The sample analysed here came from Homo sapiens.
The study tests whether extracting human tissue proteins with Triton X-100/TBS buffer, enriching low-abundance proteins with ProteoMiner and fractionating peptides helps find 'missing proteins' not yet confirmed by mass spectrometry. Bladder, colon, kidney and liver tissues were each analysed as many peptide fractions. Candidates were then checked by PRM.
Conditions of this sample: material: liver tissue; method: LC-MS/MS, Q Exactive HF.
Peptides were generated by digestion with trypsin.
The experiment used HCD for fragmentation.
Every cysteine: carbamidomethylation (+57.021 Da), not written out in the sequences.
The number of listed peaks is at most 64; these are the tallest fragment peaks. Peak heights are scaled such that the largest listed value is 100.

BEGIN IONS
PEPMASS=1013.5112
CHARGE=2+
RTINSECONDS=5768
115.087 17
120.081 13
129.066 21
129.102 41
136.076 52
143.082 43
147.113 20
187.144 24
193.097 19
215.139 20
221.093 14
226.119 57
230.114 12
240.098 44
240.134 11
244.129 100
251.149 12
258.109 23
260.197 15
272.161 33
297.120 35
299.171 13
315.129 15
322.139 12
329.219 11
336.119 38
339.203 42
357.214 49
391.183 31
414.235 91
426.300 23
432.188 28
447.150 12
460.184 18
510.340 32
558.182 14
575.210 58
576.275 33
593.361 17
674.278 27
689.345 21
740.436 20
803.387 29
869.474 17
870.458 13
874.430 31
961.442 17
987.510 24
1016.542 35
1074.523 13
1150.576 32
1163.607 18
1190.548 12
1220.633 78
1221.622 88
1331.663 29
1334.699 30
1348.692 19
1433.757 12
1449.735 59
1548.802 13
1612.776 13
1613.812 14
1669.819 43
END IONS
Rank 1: (+43.01)-VTLGYTQGFFETEHLLK
Est. probability: 0.90
Formula: C94H140N22O28
Monoisotopic mass: 2025.0207 Da
Precursor error: -6.4 ppm
Matched intensity: 56%
Protein match: UDP-glucuronosyltransferase 1A4 (UGT1A4, P22310)
Location: 92-108
Neutral mass: 2025.008 Da
Residues whose order the peaks leave open: T12-E13, H14-L15
Annotated peaks: a1 (115.087) | immonium F (120.081) | y1-H2O (129.102) | immonium Y (136.076) | b1 (143.082) | y1 (147.113) | internal TL-CO (187.144) | internal GY-CO (193.097) | internal TL (215.139) | internal GY (221.093) | b2-H2O (226.119) | internal TQ (230.114) | b2 (244.129) | internal HL (251.149) | y2 (260.197) | internal TLG (272.161) | internal GYT (322.139) | a3 (329.219) | b3-H2O (339.203) | b3 (357.214) | b4 (414.235) | y4 (510.340) | y6 (740.436) | y7 (869.474) | y8 (1016.542) | y9 (1163.607) | y10 (1220.633) | y11-NH3 (1331.663) | y11 (1348.692) | y12 (1449.735) | y14 (1669.819)